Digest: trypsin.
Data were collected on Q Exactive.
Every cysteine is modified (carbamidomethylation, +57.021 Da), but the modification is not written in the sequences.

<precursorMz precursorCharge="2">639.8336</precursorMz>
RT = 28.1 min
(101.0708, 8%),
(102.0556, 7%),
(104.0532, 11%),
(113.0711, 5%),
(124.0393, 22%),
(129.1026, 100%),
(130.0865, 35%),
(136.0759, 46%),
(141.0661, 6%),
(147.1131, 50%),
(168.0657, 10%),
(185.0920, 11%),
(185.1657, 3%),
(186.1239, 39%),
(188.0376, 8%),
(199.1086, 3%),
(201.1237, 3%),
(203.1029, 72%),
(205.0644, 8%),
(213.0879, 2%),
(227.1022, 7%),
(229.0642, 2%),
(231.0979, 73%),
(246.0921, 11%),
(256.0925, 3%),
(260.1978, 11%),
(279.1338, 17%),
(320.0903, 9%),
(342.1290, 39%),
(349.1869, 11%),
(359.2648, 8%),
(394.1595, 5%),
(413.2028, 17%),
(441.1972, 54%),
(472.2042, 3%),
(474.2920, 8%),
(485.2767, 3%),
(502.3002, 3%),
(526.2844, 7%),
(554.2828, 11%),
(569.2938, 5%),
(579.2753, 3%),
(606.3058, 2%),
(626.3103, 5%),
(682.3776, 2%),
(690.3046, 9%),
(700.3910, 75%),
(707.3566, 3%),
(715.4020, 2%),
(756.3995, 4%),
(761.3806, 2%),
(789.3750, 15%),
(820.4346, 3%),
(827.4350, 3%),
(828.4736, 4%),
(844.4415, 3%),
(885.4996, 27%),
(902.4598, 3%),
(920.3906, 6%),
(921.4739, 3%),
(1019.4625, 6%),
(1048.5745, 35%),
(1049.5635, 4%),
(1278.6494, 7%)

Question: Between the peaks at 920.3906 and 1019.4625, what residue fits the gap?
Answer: The residue mass of valine (V) is 99.0684, which matches the gap of 99.0719.

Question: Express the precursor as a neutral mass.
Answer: Take the m/z, subtract 1.00728, multiply what remains by 2, and you get 1277.653 Da.

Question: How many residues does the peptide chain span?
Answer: It has 11 residues.

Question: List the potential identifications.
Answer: TEYGKPEDVIK
Confidence: confident, 99%

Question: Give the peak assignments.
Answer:
E immonium	102.0556
y1-H2O	129.1026
y1-NH3	130.0865
Y immonium	136.0759
y1	147.1131
internal GK	186.1239
internal PE-CO	199.1086
a2	203.1029
b2-H2O	213.0879
internal PE	227.1022
b2	231.0979
y2	260.1978
internal PED	342.1290
internal YGK	349.1869
y3	359.2648
b3	394.1595
internal PEDV	441.1972
y4	474.2920
internal PEDVI	554.2828
b5	579.2753
y6-H2O	682.3776
y6	700.3910
y7	828.4736
y8	885.4996
b8	920.3906
b9	1019.4625
y9	1048.5745
parent	1278.6494

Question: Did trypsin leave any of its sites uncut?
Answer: No missed cleavages.

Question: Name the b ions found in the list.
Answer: b2, b3, b5, b8 and b9.

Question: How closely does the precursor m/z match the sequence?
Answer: Calculation gives m/z 639.8324, hence an error of +1.8 ppm.